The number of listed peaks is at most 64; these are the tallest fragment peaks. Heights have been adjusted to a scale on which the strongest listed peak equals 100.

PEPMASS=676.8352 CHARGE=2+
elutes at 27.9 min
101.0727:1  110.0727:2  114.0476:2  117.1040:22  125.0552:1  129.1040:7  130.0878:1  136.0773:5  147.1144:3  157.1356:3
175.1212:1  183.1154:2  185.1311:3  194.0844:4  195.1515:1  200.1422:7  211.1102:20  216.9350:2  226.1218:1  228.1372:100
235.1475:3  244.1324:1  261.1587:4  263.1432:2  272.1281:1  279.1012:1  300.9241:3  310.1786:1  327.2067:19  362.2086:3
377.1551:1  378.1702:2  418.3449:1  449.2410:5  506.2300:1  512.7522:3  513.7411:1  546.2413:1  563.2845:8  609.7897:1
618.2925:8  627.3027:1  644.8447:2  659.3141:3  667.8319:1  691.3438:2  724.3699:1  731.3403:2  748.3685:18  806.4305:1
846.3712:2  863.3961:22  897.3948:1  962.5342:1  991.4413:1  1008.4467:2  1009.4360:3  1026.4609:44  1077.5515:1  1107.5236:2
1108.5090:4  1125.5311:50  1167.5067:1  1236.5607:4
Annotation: y1 at 147.1144, y2 at 261.1587, y3 at 362.2086, y4 at 449.2410, y5 at 563.2845, y6 at 691.3438, y7 at 748.3685, y8 at 863.3961, y9 at 1026.4609, y10 at 1125.5311, y11++ at 627.3027, b2 at 228.1372, b3 at 327.2067, y1-H2O at 129.1040, y1-NH3 at 130.0878, y2-NH3 at 244.1324, y7-NH3 at 731.3403, y8-NH3 at 846.3712, y9-H2O at 1008.4467, y9-NH3 at 1009.4360, y10-H2O at 1107.5236, y10-NH3 at 1108.5090, y11-NH3 at 1236.5607, y11-H2O++ at 618.2925, b2-NH3 at 211.1102, b3-NH3 at 310.1786, a2 at 200.1422, p-H2O++ at 667.8319, int. VY-CO at 235.1475, int. VY at 263.1432, int. YD at 279.1012, int. VYD at 378.1702, int. QVYD at 506.2300, imm Q at 101.0727, imm Y at 136.0773
Likeliest peptide: VQVYDGQNSTNK
How sure: 99%
Other candidates: none found
Calculated monoisotopic mass: 1351.6368 Da
Mass error: +14.1 ppm
Intensity explained: 83%

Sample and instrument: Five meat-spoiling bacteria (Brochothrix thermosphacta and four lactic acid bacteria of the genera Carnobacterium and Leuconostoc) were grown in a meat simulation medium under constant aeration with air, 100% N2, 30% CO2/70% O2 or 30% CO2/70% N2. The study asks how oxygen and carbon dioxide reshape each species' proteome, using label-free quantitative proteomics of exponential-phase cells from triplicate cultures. Experimental condition: material: bacterial cells; medium: meat simulation medium; time: exponential growth phase. Digestion was done with trypsin. Spectra were recorded on Q Exactive HF-X using HCD fragmentation.